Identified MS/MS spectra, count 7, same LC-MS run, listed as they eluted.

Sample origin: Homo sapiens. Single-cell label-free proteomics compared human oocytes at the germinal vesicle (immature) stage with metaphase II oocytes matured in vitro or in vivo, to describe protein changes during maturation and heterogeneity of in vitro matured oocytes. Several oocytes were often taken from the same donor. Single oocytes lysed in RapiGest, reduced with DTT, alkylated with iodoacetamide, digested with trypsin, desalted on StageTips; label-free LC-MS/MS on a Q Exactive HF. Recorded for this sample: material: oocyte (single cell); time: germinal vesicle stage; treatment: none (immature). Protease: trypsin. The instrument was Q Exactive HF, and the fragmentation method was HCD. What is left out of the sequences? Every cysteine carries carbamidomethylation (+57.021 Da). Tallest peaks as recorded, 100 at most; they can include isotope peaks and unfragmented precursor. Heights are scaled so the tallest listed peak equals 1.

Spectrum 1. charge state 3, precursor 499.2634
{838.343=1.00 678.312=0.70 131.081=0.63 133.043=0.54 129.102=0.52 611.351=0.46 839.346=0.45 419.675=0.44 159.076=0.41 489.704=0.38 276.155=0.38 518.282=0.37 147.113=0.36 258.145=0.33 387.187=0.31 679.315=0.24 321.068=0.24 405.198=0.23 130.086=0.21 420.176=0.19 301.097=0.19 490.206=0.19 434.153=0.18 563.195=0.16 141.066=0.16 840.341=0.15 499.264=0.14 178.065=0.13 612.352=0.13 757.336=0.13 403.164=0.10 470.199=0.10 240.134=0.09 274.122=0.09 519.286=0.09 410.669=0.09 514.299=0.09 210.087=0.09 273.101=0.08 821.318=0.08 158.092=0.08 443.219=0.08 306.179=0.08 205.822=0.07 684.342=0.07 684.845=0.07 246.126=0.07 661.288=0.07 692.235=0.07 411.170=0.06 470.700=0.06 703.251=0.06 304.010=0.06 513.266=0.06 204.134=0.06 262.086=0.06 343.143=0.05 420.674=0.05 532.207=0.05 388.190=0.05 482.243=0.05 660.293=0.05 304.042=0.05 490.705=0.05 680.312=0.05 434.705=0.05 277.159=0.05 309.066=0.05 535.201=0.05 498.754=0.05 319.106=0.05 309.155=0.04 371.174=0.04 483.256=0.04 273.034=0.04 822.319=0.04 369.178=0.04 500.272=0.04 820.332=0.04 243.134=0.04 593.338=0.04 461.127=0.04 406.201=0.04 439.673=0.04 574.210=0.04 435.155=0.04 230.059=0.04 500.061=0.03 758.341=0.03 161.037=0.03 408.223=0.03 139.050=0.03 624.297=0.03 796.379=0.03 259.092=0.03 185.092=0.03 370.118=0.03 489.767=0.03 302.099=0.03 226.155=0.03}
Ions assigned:
y1 147.113
y2 204.134
y5 514.299
y6 611.351
y6 2+ 306.179
y13 2+ 684.342
b2 226.155
b5 513.266
b8 2+ 443.219
y1-H2O 129.102
y1-NH3 130.086
y9-H2O 2+ 483.256
b8-NH3 2+ 434.705
prec 3+ 499.264
y6 M+1 612.352
y13 2+ M+1 684.845
Peptide: KPSEAKEDPPNVGK [probable, 90%]
Calculated monoisotopic mass: 1494.7678 Da | Matched intensity: 18% | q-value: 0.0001 | Species: Homo sapiens | Precursor neutral mass: 1494.768 Da
Looks chimeric with: GTCCLEEK [z=2] - b2 159.076, y2 276.155, b3 319.106, y3 405.198, y4 518.282, y5 678.312, y6 838.343

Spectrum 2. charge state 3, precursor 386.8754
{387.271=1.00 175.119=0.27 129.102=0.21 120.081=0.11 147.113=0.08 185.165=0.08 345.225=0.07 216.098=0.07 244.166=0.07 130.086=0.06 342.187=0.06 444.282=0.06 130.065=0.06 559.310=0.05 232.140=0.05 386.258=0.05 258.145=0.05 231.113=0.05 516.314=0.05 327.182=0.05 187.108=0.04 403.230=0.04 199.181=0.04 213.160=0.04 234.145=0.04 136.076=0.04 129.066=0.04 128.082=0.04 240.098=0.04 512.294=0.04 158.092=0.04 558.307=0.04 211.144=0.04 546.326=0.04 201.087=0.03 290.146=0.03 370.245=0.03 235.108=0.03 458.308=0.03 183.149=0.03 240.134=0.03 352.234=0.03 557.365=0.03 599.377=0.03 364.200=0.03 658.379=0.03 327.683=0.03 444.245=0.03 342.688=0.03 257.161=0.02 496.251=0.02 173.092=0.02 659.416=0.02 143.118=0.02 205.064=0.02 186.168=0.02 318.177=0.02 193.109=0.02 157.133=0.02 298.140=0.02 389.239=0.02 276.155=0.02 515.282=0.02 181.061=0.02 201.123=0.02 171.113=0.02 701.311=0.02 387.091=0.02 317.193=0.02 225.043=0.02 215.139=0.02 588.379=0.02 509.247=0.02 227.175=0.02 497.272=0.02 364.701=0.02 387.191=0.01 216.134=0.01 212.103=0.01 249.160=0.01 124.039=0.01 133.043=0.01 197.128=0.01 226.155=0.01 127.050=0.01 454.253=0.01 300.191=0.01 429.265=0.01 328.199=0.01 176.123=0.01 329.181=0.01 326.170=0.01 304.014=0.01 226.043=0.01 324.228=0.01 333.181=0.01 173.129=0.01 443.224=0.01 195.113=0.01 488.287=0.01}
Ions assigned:
y1 175.119
y2 232.140
y3 345.225
y4 458.308
b2 257.161
b3 328.199
b4 443.224
b6 701.311
y1-NH3 158.092
b2-NH3 240.134
b2-H2O 2+ 120.081
y1 M+1 176.123
Peptide: KQADEELLGR [confident, 99%]
Calculated monoisotopic mass: 1157.6041 Da | Matched intensity: 15% | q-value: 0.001 | Species: Homo sapiens | Precursor neutral mass: 1157.604 Da

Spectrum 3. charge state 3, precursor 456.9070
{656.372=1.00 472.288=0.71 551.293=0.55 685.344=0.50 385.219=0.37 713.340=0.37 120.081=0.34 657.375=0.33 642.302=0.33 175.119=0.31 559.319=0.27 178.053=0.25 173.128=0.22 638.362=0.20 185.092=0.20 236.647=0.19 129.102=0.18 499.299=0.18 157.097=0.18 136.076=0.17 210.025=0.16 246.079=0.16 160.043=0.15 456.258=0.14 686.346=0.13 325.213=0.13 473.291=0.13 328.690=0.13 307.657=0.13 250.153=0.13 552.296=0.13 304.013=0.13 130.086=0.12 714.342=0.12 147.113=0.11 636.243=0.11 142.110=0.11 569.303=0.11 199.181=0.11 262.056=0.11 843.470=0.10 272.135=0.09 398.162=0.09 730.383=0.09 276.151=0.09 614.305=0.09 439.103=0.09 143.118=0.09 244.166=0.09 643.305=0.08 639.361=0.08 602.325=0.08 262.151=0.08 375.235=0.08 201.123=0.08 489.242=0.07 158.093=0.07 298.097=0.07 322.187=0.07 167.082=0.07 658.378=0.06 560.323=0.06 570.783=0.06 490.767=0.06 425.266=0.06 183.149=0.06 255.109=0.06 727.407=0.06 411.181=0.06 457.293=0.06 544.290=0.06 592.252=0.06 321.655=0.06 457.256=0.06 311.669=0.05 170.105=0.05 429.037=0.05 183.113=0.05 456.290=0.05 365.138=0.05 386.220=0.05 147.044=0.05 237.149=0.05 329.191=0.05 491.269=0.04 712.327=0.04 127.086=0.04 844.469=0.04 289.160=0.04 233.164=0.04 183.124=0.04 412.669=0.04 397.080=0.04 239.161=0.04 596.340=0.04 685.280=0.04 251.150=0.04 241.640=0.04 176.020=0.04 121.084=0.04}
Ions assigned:
y1 175.119
y2 262.151
y3 375.235
y4 472.288
y4 2+ 236.647
y5 559.319
y6 656.372
y6 2+ 328.690
y7 727.407
b2 272.135
b3 385.219
b4 2+ 241.640
b5 642.302
b5 2+ 321.655
b6 713.340
y1-NH3 158.093
y6-H2O 638.362
b2-NH3 255.109
a5 614.305
a6 685.344
y4 2+ M+1 237.149
y6 2+ M+1 329.191
b3 M+1 386.220
y4 M+1 473.291
y5 M+1 560.323
y6-H2O M+1 639.361
b5 M+1 643.305
y6 M+1 657.375
y6 M+2 658.378
a6 M+1 686.346
b6 M+1 714.342
Peptide: DRLPCAPSPISR [confident, 99%]
Calculated monoisotopic mass: 1367.6980 Da | Matched intensity: 47% | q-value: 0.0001 | Species: Homo sapiens | Precursor neutral mass: 1367.699 Da

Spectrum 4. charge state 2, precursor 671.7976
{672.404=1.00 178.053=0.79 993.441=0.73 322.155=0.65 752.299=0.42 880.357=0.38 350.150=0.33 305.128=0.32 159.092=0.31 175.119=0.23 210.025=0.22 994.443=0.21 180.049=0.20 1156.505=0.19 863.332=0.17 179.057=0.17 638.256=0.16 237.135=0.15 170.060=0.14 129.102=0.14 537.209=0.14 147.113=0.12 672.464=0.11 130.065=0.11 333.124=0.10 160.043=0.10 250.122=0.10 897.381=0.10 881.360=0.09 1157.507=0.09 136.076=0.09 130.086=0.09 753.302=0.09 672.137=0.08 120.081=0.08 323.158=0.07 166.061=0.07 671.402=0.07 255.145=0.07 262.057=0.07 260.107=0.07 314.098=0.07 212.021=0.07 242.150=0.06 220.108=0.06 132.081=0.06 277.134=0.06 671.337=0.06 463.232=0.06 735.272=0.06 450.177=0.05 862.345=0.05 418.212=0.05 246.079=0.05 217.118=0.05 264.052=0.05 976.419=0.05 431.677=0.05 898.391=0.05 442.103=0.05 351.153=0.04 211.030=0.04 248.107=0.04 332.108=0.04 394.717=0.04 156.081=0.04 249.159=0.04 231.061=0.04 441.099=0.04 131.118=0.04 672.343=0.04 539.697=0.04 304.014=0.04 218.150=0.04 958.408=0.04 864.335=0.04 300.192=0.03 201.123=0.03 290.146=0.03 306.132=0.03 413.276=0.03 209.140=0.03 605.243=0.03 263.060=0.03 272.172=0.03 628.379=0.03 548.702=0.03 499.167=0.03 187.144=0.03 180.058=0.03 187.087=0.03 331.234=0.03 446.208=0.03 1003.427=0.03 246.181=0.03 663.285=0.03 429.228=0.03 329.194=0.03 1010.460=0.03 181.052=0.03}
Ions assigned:
y1 175.119
y2 290.146
y3 450.177
y4 537.209
y5 638.256
y6 752.299
y7 880.357
y8 993.441
y9 1156.505
b2 350.150
b3 463.232
y6-NH3 735.272
y7-H2O 862.345
y7-NH3 863.332
y7-H2O 2+ 431.677
y8-NH3 976.419
a2 322.155
prec-NH3 2+ 663.285
internal-LQ 242.150
immonium Y 136.076
immonium W 159.092
a2 M+1 323.158
b2 M+1 351.153
y6 M+1 753.302
y7-NH3 M+1 864.335
y7 M+1 881.360
y8 M+1 994.443
y9 M+1 1157.507
Peptide: WYLQNTSCDR [confident, 99%]
Calculated monoisotopic mass: 1341.5772 Da | Matched intensity: 43% | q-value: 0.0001 | Species: Homo sapiens | Precursor neutral mass: 1341.581 Da

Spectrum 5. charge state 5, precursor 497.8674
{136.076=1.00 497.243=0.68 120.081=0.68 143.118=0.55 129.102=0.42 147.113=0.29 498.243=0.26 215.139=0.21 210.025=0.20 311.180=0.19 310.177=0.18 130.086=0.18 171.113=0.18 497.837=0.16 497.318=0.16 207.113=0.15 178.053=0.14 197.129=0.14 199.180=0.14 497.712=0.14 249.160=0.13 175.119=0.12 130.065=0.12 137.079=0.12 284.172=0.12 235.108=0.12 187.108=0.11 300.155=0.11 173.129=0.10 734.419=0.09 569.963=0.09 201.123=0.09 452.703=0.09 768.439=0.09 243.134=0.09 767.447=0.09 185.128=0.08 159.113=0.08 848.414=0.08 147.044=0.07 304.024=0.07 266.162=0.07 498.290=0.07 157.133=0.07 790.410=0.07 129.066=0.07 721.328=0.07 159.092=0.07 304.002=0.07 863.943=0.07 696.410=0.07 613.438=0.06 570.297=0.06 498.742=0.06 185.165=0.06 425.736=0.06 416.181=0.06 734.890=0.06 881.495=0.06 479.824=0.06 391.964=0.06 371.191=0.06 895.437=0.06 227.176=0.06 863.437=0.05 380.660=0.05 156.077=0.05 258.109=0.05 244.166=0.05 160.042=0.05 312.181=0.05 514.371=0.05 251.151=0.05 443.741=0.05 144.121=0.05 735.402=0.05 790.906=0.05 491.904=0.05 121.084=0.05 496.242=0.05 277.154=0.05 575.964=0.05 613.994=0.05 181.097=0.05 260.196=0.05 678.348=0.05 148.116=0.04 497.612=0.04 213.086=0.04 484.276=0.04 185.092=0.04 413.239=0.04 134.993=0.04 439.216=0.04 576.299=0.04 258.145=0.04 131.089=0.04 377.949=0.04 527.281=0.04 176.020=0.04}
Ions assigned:
y1 147.113
y2 284.172
y5 696.410
y6 767.447
y11 2+ 678.348
y12 2+ 734.890
y14 2+ 863.437
y14 3+ 575.964
b2 171.113
b3 300.155
b4 413.239
b5 484.276
b16 2+ 895.437
y1-H2O 129.102
y1-NH3 130.086
y2-H2O 266.162
y13-NH3 2+ 790.410
a2 143.118
internal-LEQ 371.191
immonium Y 136.076
immonium W 159.092
y1-NH3 M+1 131.089
immonium Y M+1 137.079
a2 M+1 144.121
y1 M+1 148.116
y14 3+ M+1 576.299
y13-NH3 2+ M+1 790.906
y14 2+ M+1 863.943
Peptide: GIELAYLEQLHGQHEAWLIHK [confident, 99%]
Calculated monoisotopic mass: 2484.2914 Da | Matched intensity: 36% | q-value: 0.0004 | Species: Homo sapiens | Precursor neutral mass: 2484.301 Da

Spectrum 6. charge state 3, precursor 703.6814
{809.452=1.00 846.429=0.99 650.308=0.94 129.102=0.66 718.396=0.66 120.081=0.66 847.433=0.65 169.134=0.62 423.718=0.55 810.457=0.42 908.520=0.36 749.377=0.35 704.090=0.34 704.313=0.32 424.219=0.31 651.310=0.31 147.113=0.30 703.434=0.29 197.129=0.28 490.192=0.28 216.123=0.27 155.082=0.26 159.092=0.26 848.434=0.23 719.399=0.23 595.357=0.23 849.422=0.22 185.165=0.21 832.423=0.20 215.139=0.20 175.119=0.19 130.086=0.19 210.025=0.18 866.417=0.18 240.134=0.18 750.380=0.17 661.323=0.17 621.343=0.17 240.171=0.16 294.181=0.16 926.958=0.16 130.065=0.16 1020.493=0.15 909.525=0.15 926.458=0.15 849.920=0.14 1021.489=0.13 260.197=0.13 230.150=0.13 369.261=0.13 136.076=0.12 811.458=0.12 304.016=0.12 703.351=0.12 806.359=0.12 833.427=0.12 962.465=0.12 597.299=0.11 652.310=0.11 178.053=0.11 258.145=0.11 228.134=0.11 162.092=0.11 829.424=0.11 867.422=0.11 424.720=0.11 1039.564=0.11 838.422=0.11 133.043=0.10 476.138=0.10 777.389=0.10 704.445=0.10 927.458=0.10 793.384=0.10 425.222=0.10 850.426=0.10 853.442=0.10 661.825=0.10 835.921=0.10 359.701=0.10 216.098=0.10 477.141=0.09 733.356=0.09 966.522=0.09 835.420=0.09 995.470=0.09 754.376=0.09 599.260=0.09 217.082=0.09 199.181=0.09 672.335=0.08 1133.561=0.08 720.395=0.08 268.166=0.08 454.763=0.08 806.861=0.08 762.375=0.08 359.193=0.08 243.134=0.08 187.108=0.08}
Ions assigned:
y1 147.113
y2 294.181
y3 2+ 197.129
y5 621.343
y6 718.396
y6 2+ 359.701
y8 962.465
b2 258.145
y1-H2O 129.102
y1-NH3 130.086
y7-H2O 829.424
b2-H2O 240.134
b6-H2O 672.335
a2 230.150
internal-PPMV 425.222
immonium F 120.081
y6 M+1 719.399
Peptide: EKFEGVELNTDEPPMVFK [confident, 99%]
Calculated monoisotopic mass: 2108.0136 Da | Matched intensity: 20% | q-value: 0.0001 | Species: Homo sapiens | Precursor neutral mass: 2108.022 Da

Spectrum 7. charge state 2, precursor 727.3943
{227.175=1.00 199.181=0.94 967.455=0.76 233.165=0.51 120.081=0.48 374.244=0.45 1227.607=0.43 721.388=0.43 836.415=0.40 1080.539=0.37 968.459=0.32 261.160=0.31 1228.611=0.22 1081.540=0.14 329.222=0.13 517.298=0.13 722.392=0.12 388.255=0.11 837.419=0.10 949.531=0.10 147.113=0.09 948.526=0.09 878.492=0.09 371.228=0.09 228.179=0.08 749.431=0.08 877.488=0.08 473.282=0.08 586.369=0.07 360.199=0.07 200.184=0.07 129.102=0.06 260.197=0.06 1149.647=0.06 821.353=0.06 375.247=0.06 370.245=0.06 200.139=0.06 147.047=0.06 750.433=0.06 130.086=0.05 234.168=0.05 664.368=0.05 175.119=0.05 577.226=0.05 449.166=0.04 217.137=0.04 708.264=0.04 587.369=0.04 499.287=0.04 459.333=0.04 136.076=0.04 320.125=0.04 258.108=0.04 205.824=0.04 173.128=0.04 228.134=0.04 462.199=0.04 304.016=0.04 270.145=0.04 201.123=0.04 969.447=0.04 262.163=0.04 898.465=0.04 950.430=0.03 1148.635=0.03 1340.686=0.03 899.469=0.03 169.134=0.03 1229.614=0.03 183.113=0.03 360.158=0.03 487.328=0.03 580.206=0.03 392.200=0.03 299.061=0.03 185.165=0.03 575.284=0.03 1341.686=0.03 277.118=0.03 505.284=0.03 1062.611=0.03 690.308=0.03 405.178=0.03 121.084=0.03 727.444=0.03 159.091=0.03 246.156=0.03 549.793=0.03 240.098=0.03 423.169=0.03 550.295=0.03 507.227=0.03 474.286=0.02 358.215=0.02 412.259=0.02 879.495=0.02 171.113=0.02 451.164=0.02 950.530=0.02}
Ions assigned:
y1 147.113
y2 260.197
y3 388.255
y4 517.298
y5 664.368
y6 721.388
y7 836.415
y8 967.455
y9 1080.539
y10 1227.607
y11 1340.686
b2 227.175
b3 374.244
b4 487.328
y1-H2O 129.102
y1-NH3 130.086
y3-H2O 370.245
y3-NH3 371.228
y4-H2O 499.287
y8-NH3 950.430
a2 199.181
a4 459.333
internal-LF-CO 233.165
internal-EQ-H2O 240.098
internal-EQ 258.108
internal-LF 261.160
internal-FE 277.118
internal-DGF 320.125
internal-IMD 360.158
internal-FIM 392.200
internal-FEQ 405.178
internal-DGFE 449.166
internal-MDGF 451.164
internal-GFEQ 462.199
internal-LFIM 505.284
internal-FIMD 507.227
immonium F 120.081
immonium F M+1 121.084
a2 M+1 200.184
b2 M+1 228.179
internal-LF-CO M+1 234.168
internal-LF M+1 262.163
b3 M+1 375.247
y6 M+1 722.392
y7 M+1 837.419
y8 M+1 968.459
y9 M+1 1081.540
y10 M+1 1228.611
y10 M+2 1229.614
y11 M+1 1341.686
Peptide: ILFIMDGFEQLK [confident, 99%]
Calculated monoisotopic mass: 1452.7687 Da | Matched intensity: 79% | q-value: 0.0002 | Species: Homo sapiens | Precursor neutral mass: 1452.774 Da